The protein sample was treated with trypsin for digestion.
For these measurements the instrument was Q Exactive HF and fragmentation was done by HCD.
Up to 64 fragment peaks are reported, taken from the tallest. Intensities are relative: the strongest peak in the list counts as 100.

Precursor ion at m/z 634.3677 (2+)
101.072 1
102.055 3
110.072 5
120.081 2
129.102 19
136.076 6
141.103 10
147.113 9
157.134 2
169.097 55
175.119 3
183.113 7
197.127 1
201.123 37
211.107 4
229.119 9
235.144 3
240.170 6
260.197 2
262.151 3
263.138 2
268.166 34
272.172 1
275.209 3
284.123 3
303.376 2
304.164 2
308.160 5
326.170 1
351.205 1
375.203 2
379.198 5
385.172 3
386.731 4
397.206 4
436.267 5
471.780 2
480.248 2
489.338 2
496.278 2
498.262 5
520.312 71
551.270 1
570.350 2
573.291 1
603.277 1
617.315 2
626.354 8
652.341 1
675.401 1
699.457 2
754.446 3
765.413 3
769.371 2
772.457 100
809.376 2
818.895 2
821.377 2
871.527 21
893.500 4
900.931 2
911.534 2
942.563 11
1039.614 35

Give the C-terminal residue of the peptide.
Lysine (K).

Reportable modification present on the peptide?
Yes, it carries carbamidomethylation on E7.

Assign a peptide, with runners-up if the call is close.
EVPAVPE[+57.0215]TLKK - 0.90

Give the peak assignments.
147.113 y1, 275.209 y2, 489.338 y4, 675.401 y5, 772.457 y6, 386.731 y6++, 871.527 y7, 436.267 y7++, 942.563 y8, 471.780 y8++, 1039.614 y9, 520.312 y9++, 229.119 b2, 326.170 b3, 397.206 b4, 496.278 b5, 129.102 y1-H2O, 754.446 y6-H2O, 211.107 b2-H2O, 308.160 b3-H2O, 379.198 b4-H2O, 102.055 a1, 201.123 a2, 141.103 int PA-CO, 169.097 int PA, 197.127 int VP, 268.166 int VPA, 284.123 int PE[+57.0215], 385.172 int PE[+57.0215]T, 626.354 int PE[+57.0215]TLK

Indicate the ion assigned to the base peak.
What appears at m/z 772.457 is y6, namely the last 6 residues (PETLKK), charge 1+.